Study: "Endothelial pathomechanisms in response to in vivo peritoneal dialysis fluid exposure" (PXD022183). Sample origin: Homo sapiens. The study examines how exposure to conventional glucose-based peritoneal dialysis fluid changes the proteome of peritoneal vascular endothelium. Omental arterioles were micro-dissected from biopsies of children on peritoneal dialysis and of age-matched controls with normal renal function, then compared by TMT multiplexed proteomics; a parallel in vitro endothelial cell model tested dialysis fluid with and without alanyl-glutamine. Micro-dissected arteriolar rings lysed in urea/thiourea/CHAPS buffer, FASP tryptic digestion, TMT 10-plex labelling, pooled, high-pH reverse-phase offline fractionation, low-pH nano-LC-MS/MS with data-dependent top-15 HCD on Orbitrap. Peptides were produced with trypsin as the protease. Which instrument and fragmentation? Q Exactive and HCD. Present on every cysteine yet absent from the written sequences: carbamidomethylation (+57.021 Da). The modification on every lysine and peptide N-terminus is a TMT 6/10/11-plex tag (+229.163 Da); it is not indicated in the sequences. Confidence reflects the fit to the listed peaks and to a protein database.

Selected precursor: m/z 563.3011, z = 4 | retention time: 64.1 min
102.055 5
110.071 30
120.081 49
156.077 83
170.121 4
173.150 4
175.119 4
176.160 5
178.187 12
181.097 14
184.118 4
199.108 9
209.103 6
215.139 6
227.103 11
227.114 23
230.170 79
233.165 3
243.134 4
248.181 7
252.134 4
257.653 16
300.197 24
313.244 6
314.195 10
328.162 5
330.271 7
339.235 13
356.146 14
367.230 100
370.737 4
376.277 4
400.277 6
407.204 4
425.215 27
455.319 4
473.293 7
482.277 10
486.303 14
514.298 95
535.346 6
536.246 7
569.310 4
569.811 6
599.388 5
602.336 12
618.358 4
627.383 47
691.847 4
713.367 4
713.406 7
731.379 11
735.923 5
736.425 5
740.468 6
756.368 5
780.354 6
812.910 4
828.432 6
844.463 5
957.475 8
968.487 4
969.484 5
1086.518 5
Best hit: HFLLEEDKPEEPTAH, 99%
Molecular formula: C96[13C]8H158N22[15N]2O31; Theoretical neutral mass: 2249.1734 Da; Backbone bonds with an ion: 10 of 14; Protein: Fatty acid synthase (FASN, P49327); Location: 1516-1530; Taxon: Homo sapiens; Neutral mass: 2249.175 Da; Cleavage: one end was not made by the enzyme; Stretches of unproven order: E5-D7, P9-E11
Peaks accounted for:
102.055 5 imm. E
110.071 30 imm. H
120.081 49 imm. F
156.077 83 y1+
170.121 4 unknown
173.150 4 unknown
175.119 4 unknown
176.160 5 unknown
178.187 12 unknown
181.097 14 int(PT-H2O)
184.118 4 b1++
199.108 9 int(PT)
209.103 6 y2-H2O+
215.139 6 int(LE-CO)
227.103 11 int(PE)
227.114 23 y2+
230.170 79 tag ion
233.165 3 unknown
243.134 4 int(LE)
248.181 7 unknown
252.134 4 unknown
257.653 16 b2++
300.197 24 unknown
313.244 6 unknown
314.195 10 b3++
328.162 5 y3+
330.271 7 unknown
339.235 13 a1+
356.146 14 int(PEE)
367.230 100 b1+
370.737 4 b4++
376.277 4 unknown
400.277 6 unknown
407.204 4 y4-H2O+
425.215 27 y4+
455.319 4 int(KP)
473.293 7 int(DK)
482.277 10 unknown
486.303 14 a2+
514.298 95 b2+
535.346 6 unknown
536.246 7 y5-H2O+
569.310 4 y8++
569.811 6 y8++ 13C
599.388 5 a3+
602.336 12 int(EDK)
618.358 4 unknown
627.383 47 b3+
691.847 4 unknown
713.367 4 unknown
713.406 7 int(KPEE)
731.379 11 int(EEDK)
735.923 5 b8++
736.425 5 b8++ 13C
740.468 6 b4+
756.368 5 unknown
780.354 6 y7+
812.910 4 unknown
828.432 6 unknown
844.463 5 unknown
957.475 8 unknown
968.487 4 unknown
969.484 5 unknown
1086.518 5 unknown